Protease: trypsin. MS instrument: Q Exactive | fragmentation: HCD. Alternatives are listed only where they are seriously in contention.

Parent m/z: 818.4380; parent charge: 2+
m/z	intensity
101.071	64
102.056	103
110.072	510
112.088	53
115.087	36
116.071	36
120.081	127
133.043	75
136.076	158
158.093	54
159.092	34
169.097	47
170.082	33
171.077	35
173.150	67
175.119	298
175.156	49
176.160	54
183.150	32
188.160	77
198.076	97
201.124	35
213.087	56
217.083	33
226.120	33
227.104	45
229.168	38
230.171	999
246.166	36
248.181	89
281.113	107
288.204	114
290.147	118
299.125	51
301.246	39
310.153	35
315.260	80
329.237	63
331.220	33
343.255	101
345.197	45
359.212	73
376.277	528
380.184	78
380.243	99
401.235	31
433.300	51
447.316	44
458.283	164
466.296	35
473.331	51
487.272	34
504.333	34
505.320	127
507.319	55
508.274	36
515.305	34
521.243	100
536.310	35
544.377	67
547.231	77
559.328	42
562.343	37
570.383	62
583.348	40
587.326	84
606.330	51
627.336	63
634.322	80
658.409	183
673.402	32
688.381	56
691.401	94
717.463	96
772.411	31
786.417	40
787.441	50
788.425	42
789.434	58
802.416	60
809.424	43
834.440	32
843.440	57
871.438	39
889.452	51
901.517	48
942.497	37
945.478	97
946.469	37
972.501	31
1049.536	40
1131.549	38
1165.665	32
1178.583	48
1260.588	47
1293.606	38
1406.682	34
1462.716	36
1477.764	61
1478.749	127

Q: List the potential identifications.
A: [TMT6plex]-LDETEQWEK[TMT6plex] [99%]

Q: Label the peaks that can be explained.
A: 230.171 = whole tag; 376.277 = y1; 458.283 = b2; 505.320 = y2; 102.056 = imm. E; 343.255 = b1; 945.478 = b6; 691.401 = y3; 587.326 = b3; 315.260 = a1; 101.071 = imm. Q; 688.381 = b4; 1178.583 = y7; 1260.588 = b8; 809.424 = precursor-18^2; 559.328 = a3; 1049.536 = y6; 1131.549 = b7; 1293.606 = y8; 159.092 = imm. W

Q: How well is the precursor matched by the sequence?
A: Expected m/z 818.4351; deviation +3.5 ppm.

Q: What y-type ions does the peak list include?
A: y1, y2, y3, y6, y7 and y8.